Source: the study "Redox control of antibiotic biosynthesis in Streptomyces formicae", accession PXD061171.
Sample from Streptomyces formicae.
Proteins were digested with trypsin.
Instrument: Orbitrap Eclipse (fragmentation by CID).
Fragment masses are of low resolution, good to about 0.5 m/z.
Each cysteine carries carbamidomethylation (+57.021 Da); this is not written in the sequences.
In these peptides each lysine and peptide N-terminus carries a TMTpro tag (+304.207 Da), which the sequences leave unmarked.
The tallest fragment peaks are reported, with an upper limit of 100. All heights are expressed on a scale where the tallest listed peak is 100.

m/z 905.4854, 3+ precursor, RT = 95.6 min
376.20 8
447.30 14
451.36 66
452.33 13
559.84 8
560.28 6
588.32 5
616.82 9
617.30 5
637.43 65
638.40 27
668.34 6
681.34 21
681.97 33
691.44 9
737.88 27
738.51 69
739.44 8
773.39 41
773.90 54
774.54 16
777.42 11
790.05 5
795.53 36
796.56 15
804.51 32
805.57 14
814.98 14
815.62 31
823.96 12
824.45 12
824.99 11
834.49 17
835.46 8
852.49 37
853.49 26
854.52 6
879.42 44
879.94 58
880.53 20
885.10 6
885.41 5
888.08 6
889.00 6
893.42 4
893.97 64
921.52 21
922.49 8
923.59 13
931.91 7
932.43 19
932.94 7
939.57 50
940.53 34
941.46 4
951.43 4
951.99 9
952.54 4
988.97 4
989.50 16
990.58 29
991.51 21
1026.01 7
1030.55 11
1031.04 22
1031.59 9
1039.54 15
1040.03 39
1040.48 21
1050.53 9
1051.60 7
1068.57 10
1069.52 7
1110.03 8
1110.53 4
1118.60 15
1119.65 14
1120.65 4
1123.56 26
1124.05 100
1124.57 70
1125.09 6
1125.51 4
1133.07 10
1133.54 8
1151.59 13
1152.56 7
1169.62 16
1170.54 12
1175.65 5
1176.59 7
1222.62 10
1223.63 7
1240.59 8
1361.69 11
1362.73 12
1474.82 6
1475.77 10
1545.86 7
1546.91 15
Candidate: AAPFIWGAGGELATESGGTWK, secure, 99%
Mods: only the fixed ones
Formula: C113[13C]14H190N26[15N]4O35
Calculated mass: 2713.4361 Da
Explained intensity: 54%
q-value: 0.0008
Protein match: Sugar ABC transporter, sugar-binding protein (KY5_1999c, A0A291Q6B2)
Location: 207-227
Organism: Streptomyces formicae
Termini: one end was not made by the enzyme
Ion assignments: 376.20 is b1+, 447.30 is b2+, 451.36 is y1+, 452.33 is y1+ 13C, 616.82 is b10++, 637.43 is y2+, 638.40 is y2+ 13C, 681.34 is b11++, 691.44 is b4+, 737.88 is b12++, 738.51 is y3+, 739.44 is y3+ 13C, 773.90 is b13++, 777.42 is y4-H2O+, 790.05 is y13-H2O++, 795.53 is y4+, 796.56 is y4+ 13C, 804.51 is b5+, 805.57 is b5+ 13C, 814.98 is b14-H2O++, 823.96 is b14++, 834.49 is y14++ or y5-H2O+, 852.49 is y5+, 879.42 is b15-H2O++, 921.52 is y6-H2O+, 939.57 is y6+, 940.53 is y6+ 13C, 989.50 is b18++, 990.58 is b6+, 991.51 is b6+ 13C, 1030.55 is b19-H2O++ or b7-NH3+, 1039.54 is b19++, 1050.53 is y7-H2O+, 1068.57 is y7+, 1069.52 is y7+ 13C, 1118.60 is b8+, 1123.56 is b20-H2O++, 1151.59 is y8-H2O+, 1152.56 is y8-H2O+ 13C, 1169.62 is y8+, 1170.54 is y8+ 13C, 1175.65 is b9+, 1222.62 is y9-H2O+, 1240.59 is y9+, 1361.69 is b11+, 1474.82 is b12+, 1545.86 is b13+